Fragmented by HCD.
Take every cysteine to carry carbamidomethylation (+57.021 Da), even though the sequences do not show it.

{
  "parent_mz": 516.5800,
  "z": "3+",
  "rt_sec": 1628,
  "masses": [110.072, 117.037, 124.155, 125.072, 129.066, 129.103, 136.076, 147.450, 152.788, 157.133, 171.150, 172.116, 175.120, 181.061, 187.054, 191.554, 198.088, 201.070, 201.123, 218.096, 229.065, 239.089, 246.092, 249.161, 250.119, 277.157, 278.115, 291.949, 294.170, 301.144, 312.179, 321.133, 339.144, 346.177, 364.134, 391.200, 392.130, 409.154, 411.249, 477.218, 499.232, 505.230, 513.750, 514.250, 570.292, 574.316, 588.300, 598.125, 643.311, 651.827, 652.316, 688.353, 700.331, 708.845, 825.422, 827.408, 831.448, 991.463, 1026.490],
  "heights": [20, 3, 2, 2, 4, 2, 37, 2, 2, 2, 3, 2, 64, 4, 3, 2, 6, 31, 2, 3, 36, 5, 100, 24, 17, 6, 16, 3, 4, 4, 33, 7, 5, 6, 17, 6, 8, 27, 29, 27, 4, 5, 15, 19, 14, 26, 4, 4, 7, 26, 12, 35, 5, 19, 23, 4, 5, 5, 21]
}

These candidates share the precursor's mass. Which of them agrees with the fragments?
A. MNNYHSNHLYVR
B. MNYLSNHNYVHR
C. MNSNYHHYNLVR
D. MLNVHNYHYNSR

B (MNYLSNHNYVHR). Series b and y, matched ions: 4 for A, 13 for B, 4 for C and 4 for D.

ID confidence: very high
Peak labels:
m/z 110.07: imm(H)
m/z 136.08: imm(Y)
m/z 175.12: y1
m/z 201.12: internal LS
m/z 218.10: a2
m/z 229.07: b2-17
m/z 246.09: b2
m/z 249.16: internal YL-28
m/z 250.12: internal NY-28
m/z 277.16: internal YL
m/z 278.12: internal NY
m/z 294.17: y2-18
m/z 312.18: y2
m/z 321.13: internal SNH-18
m/z 339.14: internal SNH
m/z 391.20: internal NYL
m/z 392.13: b3-17
m/z 409.15: b3
m/z 411.25: y3
m/z 513.75: y8^2+
m/z 514.25: y8^2+ isotope
m/z 570.29: y9^2+
m/z 574.32: y4
m/z 643.31: y10-17^2+
m/z 651.83: y10^2+
m/z 688.35: y5
m/z 700.33: y11-17^2+
m/z 708.85: y11^2+
m/z 825.42: y6
m/z 1026.49: y8